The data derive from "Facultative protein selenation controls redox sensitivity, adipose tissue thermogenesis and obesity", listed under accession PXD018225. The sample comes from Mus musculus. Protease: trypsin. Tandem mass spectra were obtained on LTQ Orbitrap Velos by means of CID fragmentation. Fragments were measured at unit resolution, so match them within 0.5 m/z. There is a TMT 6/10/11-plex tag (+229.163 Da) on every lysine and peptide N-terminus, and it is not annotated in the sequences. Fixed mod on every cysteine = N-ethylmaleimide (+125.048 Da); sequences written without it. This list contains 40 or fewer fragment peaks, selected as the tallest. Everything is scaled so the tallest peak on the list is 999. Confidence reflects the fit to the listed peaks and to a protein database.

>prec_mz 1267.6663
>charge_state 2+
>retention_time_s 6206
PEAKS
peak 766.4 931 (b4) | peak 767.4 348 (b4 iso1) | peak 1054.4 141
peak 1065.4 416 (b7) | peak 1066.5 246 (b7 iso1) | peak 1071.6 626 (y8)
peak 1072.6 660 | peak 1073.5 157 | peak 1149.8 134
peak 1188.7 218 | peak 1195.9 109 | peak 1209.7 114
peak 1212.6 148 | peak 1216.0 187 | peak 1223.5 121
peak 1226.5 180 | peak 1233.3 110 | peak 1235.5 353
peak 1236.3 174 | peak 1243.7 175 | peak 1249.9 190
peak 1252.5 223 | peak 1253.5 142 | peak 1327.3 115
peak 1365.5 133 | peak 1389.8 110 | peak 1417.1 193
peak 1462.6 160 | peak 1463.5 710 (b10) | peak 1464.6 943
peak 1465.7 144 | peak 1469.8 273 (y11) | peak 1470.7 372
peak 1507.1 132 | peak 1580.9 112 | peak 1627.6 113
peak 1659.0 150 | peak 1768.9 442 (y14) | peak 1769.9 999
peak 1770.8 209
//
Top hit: EEYDPSDCAVPISTALIK
Confidence: 60%
Measured neutral mass: 2533.318 Da